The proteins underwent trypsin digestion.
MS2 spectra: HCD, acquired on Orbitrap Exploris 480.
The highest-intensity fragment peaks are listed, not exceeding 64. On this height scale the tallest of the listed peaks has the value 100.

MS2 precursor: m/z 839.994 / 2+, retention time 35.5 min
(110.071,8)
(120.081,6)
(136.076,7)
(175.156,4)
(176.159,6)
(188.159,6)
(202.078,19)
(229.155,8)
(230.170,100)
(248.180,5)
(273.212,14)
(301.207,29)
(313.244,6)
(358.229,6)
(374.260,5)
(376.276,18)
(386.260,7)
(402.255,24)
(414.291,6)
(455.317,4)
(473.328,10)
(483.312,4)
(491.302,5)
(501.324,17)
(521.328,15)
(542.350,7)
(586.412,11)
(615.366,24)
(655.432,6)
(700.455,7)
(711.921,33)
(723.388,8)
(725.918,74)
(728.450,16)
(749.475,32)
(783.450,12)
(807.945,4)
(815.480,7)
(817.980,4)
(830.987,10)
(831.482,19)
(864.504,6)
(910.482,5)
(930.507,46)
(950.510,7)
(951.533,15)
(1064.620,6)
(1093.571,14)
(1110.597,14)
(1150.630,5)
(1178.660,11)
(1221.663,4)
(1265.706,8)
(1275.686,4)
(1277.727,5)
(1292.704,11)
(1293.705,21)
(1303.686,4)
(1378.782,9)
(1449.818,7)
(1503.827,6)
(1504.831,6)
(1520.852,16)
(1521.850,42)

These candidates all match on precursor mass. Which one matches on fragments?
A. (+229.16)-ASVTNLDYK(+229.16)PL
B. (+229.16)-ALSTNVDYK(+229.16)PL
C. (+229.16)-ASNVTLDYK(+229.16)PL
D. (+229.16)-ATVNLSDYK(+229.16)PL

Result: D, (+229.16)-ATVNLSDYK(+229.16)PL. Matched b and y ions by option: 10 for A, 14 for B, 10 for C and 18 for D.

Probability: 0.99
Peak identities: 230.17 = cleaved tag, 725.92 = b9++, 930.51 = b7+, 749.48 = y4+, 301.21 = b1+, 402.26 = b2+, 615.37 = b4+, 831.48 = p-NH3++, 501.32 = b3+, 728.45 = b5+, 521.33 = internal YK(+229.16), 951.53 = y6+, 1093.57 = b8+, 273.21 = a1+, 1178.66 = y8+, 586.41 = y3+, 830.99 = p-H2O++, 473.33 = a3+, 1378.78 = y10+, 229.16 = y2+, 723.39 = internal SDYK(+229.16), 700.46 = a5+, 815.48 = b6+, 136.08 = imm. Y, 864.50 = y5+, 1064.62 = y7+, 1277.73 = y9+, 374.26 = a2+, 455.32 = internal K(+229.16)P, 483.31 = b3-H2O+